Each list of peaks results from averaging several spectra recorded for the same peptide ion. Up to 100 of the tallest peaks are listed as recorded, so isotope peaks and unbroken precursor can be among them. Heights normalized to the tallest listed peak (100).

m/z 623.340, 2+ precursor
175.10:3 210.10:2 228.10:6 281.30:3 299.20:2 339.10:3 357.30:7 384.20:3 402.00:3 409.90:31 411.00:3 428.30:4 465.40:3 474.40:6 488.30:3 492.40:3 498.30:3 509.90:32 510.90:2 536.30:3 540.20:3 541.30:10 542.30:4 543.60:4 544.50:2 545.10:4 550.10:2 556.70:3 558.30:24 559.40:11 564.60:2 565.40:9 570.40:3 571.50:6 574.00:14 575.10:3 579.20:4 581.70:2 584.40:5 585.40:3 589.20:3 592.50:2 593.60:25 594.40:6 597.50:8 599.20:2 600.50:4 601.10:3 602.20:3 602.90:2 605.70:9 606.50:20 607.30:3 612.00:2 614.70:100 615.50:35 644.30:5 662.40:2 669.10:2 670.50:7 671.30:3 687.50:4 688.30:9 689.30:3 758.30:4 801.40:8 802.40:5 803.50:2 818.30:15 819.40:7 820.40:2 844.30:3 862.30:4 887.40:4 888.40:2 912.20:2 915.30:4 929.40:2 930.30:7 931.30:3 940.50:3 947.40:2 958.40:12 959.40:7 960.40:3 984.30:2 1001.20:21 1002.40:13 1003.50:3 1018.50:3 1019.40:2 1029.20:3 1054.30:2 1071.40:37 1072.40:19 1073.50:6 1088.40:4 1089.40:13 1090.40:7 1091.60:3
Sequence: VKAEMENLRR (0.99)
Modifications: none | Elemental formula: C51H92N18O16S | Explained intensity: 47% | Bonds covered: 8 of 9 | Source protein: Protein GrpE (grpE, P09372) | Position in protein: 65-74 | Residues whose order the peaks leave open: N7-L8
Interpreted peaks: y1 at 175.10, b2-H2O at 210.10, b2 at 228.10, b3-H2O at 281.30, b3 at 299.20, y6++ at 409.90, b4 at 428.30, y8++ at 509.90, b5-H2O or y4-NH3 at 541.30, y4 at 558.30, y9++ at 574.00, precursor-H2O++ at 614.70, y5 at 687.50, b6 at 688.30, b6 iso1 at 689.30, y6-NH3 at 801.40, y6 at 818.30, y6 iso1 at 819.40, b8 at 915.30, y7-H2O at 929.40, y7 at 947.40, y8 at 1018.50, y8 iso1 at 1019.40, b9 at 1071.40, b9 iso1 at 1072.40

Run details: This one is from Escherichia coli. Spectra were acquired by CID fragmentation. Low-resolution MS/MS; allow 0.5 m/z on fragment masses.